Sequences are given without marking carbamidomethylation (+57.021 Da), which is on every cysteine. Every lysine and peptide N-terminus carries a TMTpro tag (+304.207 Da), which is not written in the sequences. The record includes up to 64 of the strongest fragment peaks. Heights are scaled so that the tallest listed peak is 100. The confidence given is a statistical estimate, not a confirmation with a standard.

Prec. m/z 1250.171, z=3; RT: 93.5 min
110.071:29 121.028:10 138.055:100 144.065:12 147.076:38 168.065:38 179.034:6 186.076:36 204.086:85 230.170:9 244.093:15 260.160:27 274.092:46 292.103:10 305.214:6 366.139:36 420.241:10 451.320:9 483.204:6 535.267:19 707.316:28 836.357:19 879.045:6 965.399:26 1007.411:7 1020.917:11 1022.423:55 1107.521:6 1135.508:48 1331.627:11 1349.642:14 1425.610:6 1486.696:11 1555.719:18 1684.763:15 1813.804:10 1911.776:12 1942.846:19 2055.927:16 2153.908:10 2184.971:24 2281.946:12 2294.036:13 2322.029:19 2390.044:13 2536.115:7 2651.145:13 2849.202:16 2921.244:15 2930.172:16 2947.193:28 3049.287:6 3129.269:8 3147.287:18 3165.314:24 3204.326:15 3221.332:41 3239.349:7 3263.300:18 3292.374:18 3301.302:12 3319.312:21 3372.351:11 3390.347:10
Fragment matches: y1 = 147.076; y2 = 260.160; b1 = 420.241; b2 = 535.267; b4 = 707.316; b5 = 836.357; b6 = 965.399; b7 = 1022.423; b8 = 1135.508; b10 = 1349.642; b11 = 1486.696; b14 = 1911.776; b15++ = 1020.917; b16 = 2153.908; b10-H2O = 1331.627; b12-H3PO4 = 1555.719; b13-H3PO4 = 1684.763; b14-H3PO4 = 1813.804; b15-H3PO4 = 1942.846; b16-H3PO4 = 2055.927; b17-H3PO4 = 2184.971; b18-H3PO4 = 2322.029; b26-H3PO4 = 3263.300; internal DGA = 244.093; immonium H = 110.071; whole tag = 305.214
Best hit: DDGDEEGLLTHS[Phospho]EEELEHS[Phospho]QDTDAEDGALQ
Est. probability: 0.65
Alternative assignments: DDGDEEGLLTHS[Phospho]EEELEHSQDT[Phospho]DAEDGALQ (prob. 0.35)
Localization is not certain.
Protein match: RALY heterogeneous nuclear ribonucleoprotein (Raly, A0A8I6A4E6) | Taxon: Rattus norvegicus | Neutral mass: 3747.491 Da

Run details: Sampled organism(s): Rattus norvegicus. Experimental condition: material: hippocampus; time: aged (70 weeks old at start); extract: phosphopeptide enrichment; tmt mix: ethanol gavage and water gavage rats; fraction: 11. The peptides come from proteins digested with trypsin. Mass spectrometer used: Q Exactive HF.